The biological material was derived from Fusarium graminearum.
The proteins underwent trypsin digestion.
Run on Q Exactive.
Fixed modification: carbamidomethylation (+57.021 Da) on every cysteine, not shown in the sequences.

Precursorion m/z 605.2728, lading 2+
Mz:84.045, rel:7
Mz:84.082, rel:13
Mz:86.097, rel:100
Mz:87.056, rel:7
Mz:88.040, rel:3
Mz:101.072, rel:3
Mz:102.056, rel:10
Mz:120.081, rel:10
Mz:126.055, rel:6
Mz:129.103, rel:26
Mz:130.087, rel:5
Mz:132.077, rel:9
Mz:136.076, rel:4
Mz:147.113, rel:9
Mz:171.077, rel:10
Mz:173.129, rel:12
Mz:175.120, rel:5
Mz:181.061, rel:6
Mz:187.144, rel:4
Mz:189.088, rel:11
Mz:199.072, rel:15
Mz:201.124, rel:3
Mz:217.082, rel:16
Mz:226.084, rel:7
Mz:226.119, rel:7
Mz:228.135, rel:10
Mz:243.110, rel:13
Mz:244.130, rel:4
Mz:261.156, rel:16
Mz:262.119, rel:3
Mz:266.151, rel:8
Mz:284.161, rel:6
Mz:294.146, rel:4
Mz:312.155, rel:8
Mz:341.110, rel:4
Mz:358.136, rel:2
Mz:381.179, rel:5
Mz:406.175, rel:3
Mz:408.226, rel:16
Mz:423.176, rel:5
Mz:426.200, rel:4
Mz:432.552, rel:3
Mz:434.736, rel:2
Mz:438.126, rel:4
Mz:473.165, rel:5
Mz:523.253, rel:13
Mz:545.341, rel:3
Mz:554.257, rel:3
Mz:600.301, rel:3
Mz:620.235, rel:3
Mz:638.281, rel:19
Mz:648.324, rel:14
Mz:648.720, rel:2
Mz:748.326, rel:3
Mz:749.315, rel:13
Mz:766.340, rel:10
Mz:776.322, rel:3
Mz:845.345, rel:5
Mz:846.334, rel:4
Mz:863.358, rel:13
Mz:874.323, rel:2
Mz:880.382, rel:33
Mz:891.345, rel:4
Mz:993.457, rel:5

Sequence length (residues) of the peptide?
10 residues.

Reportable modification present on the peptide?
Modifications to report: none.

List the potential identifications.
ESINQDDFNK 99%

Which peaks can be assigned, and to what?
84.045: imm. E-H2O
84.082: imm. K-NH3
86.097: imm. L/I
87.056: imm. N
88.040: imm. D
101.072: imm. Q
102.056: a1
120.081: imm. F
129.103: y1-H2O
130.087: y1-NH3
147.113: y1
173.129: int SI-CO
189.088: a2
199.072: b2-H2O
201.124: int SI
217.082: b2
228.135: int IN
243.110: int NQ
244.130: y2-NH3
261.156: y2
262.119: int FN
312.155: b3-H2O
358.136: int NQD
408.226: y3
426.200: b4-H2O
473.165: int NQDD
523.253: y4
554.257: b5-H2O
638.281: y5
748.326: y6-H2O
749.315: y6-NH3
766.340: y6
863.358: y7-NH3
880.382: y7